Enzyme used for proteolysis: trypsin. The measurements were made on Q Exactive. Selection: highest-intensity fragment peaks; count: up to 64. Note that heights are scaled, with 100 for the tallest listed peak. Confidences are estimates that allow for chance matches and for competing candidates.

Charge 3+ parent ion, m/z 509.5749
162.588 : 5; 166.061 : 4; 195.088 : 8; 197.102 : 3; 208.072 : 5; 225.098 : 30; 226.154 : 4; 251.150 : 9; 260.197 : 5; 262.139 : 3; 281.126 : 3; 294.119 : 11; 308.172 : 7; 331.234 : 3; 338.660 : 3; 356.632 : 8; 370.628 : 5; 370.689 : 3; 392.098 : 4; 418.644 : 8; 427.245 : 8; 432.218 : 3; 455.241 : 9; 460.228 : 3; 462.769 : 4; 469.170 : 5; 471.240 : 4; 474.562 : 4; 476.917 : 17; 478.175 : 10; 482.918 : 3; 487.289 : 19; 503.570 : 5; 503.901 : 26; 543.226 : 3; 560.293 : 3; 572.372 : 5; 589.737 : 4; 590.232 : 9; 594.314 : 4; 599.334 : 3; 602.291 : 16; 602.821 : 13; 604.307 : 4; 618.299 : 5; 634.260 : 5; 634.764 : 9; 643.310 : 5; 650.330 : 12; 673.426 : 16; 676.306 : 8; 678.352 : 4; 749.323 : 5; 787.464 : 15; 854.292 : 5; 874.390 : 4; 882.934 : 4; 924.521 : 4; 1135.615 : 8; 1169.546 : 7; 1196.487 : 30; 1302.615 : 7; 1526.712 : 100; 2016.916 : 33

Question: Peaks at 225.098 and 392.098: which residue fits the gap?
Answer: Taking the difference yields 167.000, in agreement with serine (S) with phosphorylation, residue mass 166.998.

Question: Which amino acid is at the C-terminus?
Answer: Lysine, i.e. K.

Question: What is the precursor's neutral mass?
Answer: 1525.703 Da = 3 × (m/z − 1.00728).

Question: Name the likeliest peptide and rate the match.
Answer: SHS(+79.97)PNHNTLQALK
Conf.: 99%
Next best: none in contention

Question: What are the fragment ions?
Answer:
260.197: y2
331.234: y3
572.372: y5
673.426: y6
787.464: y7
924.521: y8
462.769: y8(2+)
1135.615: y10
1302.615: y11
225.098: b2
392.098: b3
370.628: b6(2+)
854.292: b7
478.175: b8(2+)
1196.487: b10
634.260: b11(2+)
602.821: y11-H3PO4(2+)
643.310: y11-NH3(2+)
294.119: b3-H3PO4
418.644: b7-H2O(2+)
469.170: b8-H2O(2+)
589.737: b10-H2O(2+)
590.232: b10-NH3(2+)
1169.546: b11-H3PO4
197.102: a2
476.917: parent-H3PO4(3+)
503.570: parent-H2O(3+)
503.901: parent-NH3(3+)
1526.712: parent

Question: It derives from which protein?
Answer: E3 ubiquitin-protein ligase MYCBP2 (LOC113109035, A0A6P6Q3W4, Carassius auratus), residues 2884 to 2896; it is shared, with other genes numbering 1.

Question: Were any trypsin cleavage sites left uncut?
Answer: No, none.

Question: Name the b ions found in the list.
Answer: b2, b3, b6, b7, b8, b10 and b11.

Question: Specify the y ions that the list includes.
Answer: y2, y3, y5, y6, y7, y8, y10 and y11.